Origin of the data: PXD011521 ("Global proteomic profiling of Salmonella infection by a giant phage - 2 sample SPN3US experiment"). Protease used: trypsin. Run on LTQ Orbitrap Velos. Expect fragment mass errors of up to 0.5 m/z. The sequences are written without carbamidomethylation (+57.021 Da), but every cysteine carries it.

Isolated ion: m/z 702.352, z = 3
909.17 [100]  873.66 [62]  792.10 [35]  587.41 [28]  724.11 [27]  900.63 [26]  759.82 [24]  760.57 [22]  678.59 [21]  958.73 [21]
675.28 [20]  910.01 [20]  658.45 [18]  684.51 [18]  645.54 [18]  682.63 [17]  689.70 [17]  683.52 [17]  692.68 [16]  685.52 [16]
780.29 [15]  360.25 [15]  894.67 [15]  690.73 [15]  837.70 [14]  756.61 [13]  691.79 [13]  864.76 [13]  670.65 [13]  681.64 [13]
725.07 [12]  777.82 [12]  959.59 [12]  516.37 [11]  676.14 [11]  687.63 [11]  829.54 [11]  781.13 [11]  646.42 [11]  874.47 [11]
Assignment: [Acetyl]-VFAYATHPIFSGNAANNLR, probability 0.40
Explained peaks: 516.37 is y4 | 587.41 is y5 | 658.45 is y6 | 829.54 is y8 | 756.61 is y14(2+) | 792.10 is y15(2+) | 873.66 is y16(2+) | 909.17 is y17(2+) | 360.25 is b3 | 759.82 is b14(2+)